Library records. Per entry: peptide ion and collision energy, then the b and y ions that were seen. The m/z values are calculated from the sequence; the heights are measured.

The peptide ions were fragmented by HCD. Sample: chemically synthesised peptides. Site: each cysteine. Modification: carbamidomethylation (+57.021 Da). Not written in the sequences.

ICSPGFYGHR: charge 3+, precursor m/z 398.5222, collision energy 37
736.353,100 = y6
369.199,89 = y3
175.119,86 = y1
532.263,82 = y4
833.405,53 = y7
679.331,32 = y5
274.122,20 = b2
417.206,16 = y7++
312.178,15 = y2
515.228,15 = b5
361.154,7 = b3
156.593,6 = y2++
266.635,4 = y4++
368.680,2 = y6++
920.437,2 = y8

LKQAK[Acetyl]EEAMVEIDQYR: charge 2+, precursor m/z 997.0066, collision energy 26
1382.626,100 = y11
1124.541,84 = y9
1253.583,78 = y10
940.465,77 = y15++
922.463,70 = y7
823.394,67 = y6
1053.503,61 = y8
1170.619,57 = b10
581.268,48 = y4
1552.731,47 = y12
466.241,46 = y3
1623.768,45 = y13
694.352,44 = y5
740.430,43 = b6
876.417,43 = y14++
242.186,23 = b2
611.388,23 = b5
370.245,22 = b3
175.119,15 = y1
1071.550,15 = b9

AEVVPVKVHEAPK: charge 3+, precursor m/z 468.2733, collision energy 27
502.798,100 = y9++
201.087,29 = b2
552.332,26 = y10++
601.866,19 = y11++
300.155,18 = b3
1004.589,11 = y9
808.468,9 = y7
244.166,7 = y2
581.304,5 = y5
666.388,5 = y12++
680.373,5 = y6
315.203,3 = y3
404.737,3 = y7++
399.224,2 = b4
454.272,2 = y8++
907.536,2 = y8
444.245,1 = y4

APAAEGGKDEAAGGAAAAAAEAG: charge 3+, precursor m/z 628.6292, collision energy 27
733.847,100 = b18++
698.329,92 = b17++
769.366,58 = b19++
662.810,49 = b16++
147.076,28 = y2
627.291,22 = b15++
804.884,21 = b20++
869.406,9 = b21++
240.134,8 = b3
440.214,8 = b5
169.097,6 = b2
311.171,6 = b4
591.773,6 = b14++
997.458,6 = b11
1068.496,6 = b12
399.193,5 = b9++
1253.576,4 = b15
276.119,3 = y3
926.421,3 = b10
489.230,2 = y6
497.235,2 = b6
534.751,2 = b12++
554.257,2 = b7
1182.539,2 = b14
1324.613,2 = b16
1395.650,2 = b17

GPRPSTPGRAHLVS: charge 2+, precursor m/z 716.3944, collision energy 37
1121.606,100 = y11
311.183,66 = b3
663.873,40 = b13++
614.339,35 = b12++
155.081,23 = b2
557.797,21 = b11++
836.474,21 = y8
596.315,18 = b6
453.749,16 = b9++
639.357,11 = y12++
1024.553,9 = y10
937.521,8 = y9
687.884,7 = y13++
561.307,6 = y11++
489.267,5 = b10++
906.490,5 = b9
455.261,4 = y4
106.050,3 = y1

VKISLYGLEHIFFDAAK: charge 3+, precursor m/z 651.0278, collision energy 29
862.456,100 = y15++
805.914,62 = y14++
228.171,37 = b2
705.856,29 = y12++
698.351,20 = y6
341.255,16 = b3
289.187,15 = y3
624.325,14 = y11++
762.398,14 = y13++
147.113,11 = y1
811.435,11 = y7
948.494,11 = y8
570.824,8 = b10++
1077.536,8 = y9
1247.642,8 = y11
474.751,7 = y8++
218.150,6 = y2
404.214,5 = y4
551.282,5 = y5
926.504,5 = y16++
831.948,4 = b14++
1410.705,4 = y12
271.189,2 = b5++
428.287,2 = b4
539.272,2 = y9++
541.371,2 = b5
595.814,2 = y10++
627.366,2 = b11++
867.467,2 = b15++
902.985,2 = b16++
1003.582,2 = b9
1140.641,2 = b10
1190.620,2 = y10
761.456,1 = b7

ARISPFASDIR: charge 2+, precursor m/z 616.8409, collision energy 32
288.203,100 = y2
945.479,91 = b9
175.119,32 = y1
805.420,22 = y7
1005.536,17 = y9
892.452,16 = y8
228.146,11 = b2
1058.563,7 = b10
561.299,6 = y5
672.383,6 = b6
372.214,5 = b7++
403.214,5 = y7++
743.420,5 = b7
428.262,4 = b4
708.367,4 = y6
341.230,3 = b3
490.262,3 = y4
830.452,3 = b8
415.730,2 = b8++
446.730,2 = y8++
473.243,2 = b9++
581.322,2 = y10++

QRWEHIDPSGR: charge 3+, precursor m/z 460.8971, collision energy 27
416.225,100 = y4
483.233,62 = b7++
369.178,49 = b5++
531.252,33 = y5
737.348,24 = b5
600.289,16 = b4
644.336,13 = y6
425.720,10 = b6++
208.616,6 = y4++
391.201,5 = y7++
319.172,3 = y3
175.119,2 = y1

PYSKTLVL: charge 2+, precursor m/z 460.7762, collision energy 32
132.102,100 = y1
231.170,79 = y2
261.123,76 = b2
660.429,76 = y6
690.382,69 = b6
476.250,59 = b4
823.492,52 = y7
577.298,48 = b5
345.695,41 = b6++
348.155,41 = b3
789.451,38 = b7
395.229,34 = b7++
412.250,21 = y7++
573.397,17 = y5
289.153,10 = b5++